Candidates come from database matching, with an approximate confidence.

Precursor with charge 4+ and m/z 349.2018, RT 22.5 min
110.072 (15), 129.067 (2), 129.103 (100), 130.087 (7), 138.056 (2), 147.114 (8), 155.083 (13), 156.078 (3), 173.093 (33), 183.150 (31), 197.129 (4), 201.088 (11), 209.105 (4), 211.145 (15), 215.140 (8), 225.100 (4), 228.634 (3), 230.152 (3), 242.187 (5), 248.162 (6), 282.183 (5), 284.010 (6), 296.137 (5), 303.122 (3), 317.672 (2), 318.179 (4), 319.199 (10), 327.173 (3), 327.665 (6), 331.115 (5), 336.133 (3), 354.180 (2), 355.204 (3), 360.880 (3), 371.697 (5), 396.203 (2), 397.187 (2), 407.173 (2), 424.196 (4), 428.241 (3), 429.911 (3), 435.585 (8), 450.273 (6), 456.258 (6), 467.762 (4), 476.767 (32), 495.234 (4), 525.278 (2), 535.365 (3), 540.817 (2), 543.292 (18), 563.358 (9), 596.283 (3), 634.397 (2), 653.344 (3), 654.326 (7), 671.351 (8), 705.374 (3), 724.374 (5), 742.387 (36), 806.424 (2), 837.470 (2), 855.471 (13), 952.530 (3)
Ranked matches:
* AEIKPLAQSHATK - 0.99
Elemental formula: C61H104N18O19; From protein: Myoglobin (MB, P02144); Position in protein: 85-97; Protein's organism: Homo sapiens; Order not shown by the fragments: A1-E2
Assigned peaks:
129.103,y1-H2O
742.387,y7
173.093,a2
476.767,y9++
183.150,internal PL-CO
543.292,y5
110.072,imm. H
211.145,internal PL
855.471,y8
201.088,b2
319.199,y3
671.351,y6
147.114,y1
130.087,y1-NH3
654.326,y6-NH3
456.258,y4
248.162,y2
327.665,y6-NH3++
296.137,internal SHA
282.183,internal PLA
371.697,y7++
242.187,internal IK
724.374,y7-H2O
225.100,internal SH
467.762,y9-H2O++
424.196,internal AQSH
209.105,internal HA
318.179,y9+++
327.173,y6-H2O++
952.530,y9
428.241,y8++
360.880,y10+++
653.344,y6-H2O
228.634,y4++
230.152,y2-H2O
397.187,internal SHAT
634.397,b6-H2O
540.817,y10++
837.470,y8-H2O
525.278,y5-H2O

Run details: This one is from Homo sapiens. Precursors were fragmented using HCD.